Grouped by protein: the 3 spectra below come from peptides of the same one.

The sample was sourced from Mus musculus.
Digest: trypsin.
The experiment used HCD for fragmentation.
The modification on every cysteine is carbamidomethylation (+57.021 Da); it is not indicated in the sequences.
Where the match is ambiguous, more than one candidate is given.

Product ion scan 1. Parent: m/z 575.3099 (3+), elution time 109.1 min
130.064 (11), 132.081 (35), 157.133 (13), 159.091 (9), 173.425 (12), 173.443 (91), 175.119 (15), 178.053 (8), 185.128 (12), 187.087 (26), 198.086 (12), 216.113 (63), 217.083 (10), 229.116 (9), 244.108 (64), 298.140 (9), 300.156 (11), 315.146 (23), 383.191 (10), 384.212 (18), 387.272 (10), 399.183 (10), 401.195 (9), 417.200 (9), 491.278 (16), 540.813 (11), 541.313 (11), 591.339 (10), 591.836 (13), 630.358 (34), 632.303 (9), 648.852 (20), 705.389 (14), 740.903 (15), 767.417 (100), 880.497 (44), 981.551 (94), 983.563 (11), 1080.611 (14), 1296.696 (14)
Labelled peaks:
| m/z | ion |
|---|---|
| 175.119 | y1 +R |
| 387.272 | y3 +VL |
| 630.358 | y5 +NE |
| 767.417 | y6 +H |
| 384.212 | y6^2+ |
| 880.497 | y7 +I |
| 981.551 | y8 +T |
| 491.278 | y8^2+ |
| 1080.611 | y9 +V |
| 540.813 | y9^2+ |
| 591.339 | y10^2+ +T |
| 1296.696 | y11 +D |
| 648.852 | y11^2+ |
| 705.389 | y12^2+ +L |
| 740.903 | y13^2+ +A |
| 244.108 | b2 +GW |
| 315.146 | b3 +A |
| 216.113 | a2 |
| 157.133 | internal-AL-CO |
| 185.128 | internal-AL |
| 217.083 | internal-DT |
| 300.156 | internal-ALD |
| 417.200 | internal-DTVT |
| 159.091 | imm. W |
| 541.313 | y9^2+ M+1 |
| 591.836 | y10^2+ M+1 |
Assignment: GWALDTVTIHNEVLR
Conf.: 0.99

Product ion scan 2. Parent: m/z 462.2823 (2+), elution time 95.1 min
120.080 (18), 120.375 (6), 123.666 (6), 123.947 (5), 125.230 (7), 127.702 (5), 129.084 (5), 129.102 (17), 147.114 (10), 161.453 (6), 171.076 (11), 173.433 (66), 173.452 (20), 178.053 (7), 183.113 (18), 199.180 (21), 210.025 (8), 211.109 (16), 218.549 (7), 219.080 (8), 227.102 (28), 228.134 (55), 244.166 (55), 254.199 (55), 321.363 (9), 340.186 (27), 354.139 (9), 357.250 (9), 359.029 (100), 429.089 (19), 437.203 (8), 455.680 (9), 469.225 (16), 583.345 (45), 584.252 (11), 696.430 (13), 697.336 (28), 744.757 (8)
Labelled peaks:
| m/z | ion |
|---|---|
| 147.114 | y1 +K |
| 244.166 | y2 +P |
| 357.250 | y3 +I |
| 583.345 | y5 +PE |
| 696.430 | y6 +L |
| 228.134 | b2 +LN |
| 129.102 | y1-H2O |
| 211.109 | b2-NH3 |
| 340.186 | internal-LPE |
Assignment: LNLPEIPK
Conf.: 0.99

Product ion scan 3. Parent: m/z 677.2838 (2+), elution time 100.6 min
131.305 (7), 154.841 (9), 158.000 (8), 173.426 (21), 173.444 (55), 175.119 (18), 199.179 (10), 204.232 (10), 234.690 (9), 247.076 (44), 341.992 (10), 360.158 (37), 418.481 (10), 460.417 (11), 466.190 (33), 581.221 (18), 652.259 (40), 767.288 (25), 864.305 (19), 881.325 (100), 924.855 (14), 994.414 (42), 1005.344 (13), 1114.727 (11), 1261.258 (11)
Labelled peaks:
| m/z | ion |
|---|---|
| 175.119 | y1 +R |
| 466.190 | y3 +MC |
| 581.221 | y4 +D |
| 652.259 | y5 +A |
| 767.288 | y6 +D |
| 881.325 | y7 +N |
| 994.414 | y8 +L |
| 247.076 | b2 +MD |
| 360.158 | b3 +L |
| 864.305 | y7-NH3 |
Assignment: MDLLNDADMCR
Conf.: 0.99

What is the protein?
Dynein axonemal heavy chain 8 (Dnah8, Q91XQ0).